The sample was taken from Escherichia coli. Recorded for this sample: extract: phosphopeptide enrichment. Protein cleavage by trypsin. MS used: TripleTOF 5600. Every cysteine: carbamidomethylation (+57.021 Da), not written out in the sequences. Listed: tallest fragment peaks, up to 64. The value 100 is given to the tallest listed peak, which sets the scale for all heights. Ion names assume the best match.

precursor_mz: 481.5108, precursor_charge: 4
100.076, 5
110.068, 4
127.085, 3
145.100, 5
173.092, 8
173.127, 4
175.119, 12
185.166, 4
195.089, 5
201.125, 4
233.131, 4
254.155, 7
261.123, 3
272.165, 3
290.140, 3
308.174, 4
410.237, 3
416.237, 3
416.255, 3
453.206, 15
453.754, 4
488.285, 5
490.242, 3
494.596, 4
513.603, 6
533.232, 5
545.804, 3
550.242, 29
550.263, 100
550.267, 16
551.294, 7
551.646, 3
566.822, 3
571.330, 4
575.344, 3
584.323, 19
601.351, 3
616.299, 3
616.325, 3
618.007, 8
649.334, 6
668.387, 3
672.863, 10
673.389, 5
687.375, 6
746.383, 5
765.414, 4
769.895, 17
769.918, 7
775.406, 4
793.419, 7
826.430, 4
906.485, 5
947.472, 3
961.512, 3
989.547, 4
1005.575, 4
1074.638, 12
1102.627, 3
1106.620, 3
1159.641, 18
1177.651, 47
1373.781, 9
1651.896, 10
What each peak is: 175.119 y1 +R, 453.206 y3 +YD, 550.263 y4 +P, 649.334 y5 +V, 746.383 y6 +P, 947.472 y9 +GGS, 616.325 y11^2+ +QR, 672.863 y12^2+ +I, 494.596 y13^3+ +H, 769.895 y14^2+ +G, 513.603 y14^3+, 1651.896 y15 +L, 826.430 y15^2+, 551.294 y15^3+, 584.323 y16^3+ +V, 618.007 y17^3+ +T, 173.092 b2 +AT, 272.165 b3 +V, 545.804 b11^2+, 1177.651 b12 +S, 1373.781 b14 +PV, 687.375 b14^2+, 533.232 y4-NH3, 254.155 b3-H2O, 1159.641 b12-H2O, 145.100 a2, 195.089 GH internal, 201.125 TV internal, 233.131 PY-CO internal, 261.123 PY internal, 308.174 LGH internal
Putative peptide: ATVLGHIQRGGSPVPYDR - almost certain
Modifications: none
Chemical formula: C84H135N27O25
Mass error: +1.0 ppm
Explained intensity: 68%
Bond coverage: 14 of 17
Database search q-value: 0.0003
From protein: ATP-dependent 6-phosphofructokinase isozyme 1 (pfkA, P0A797)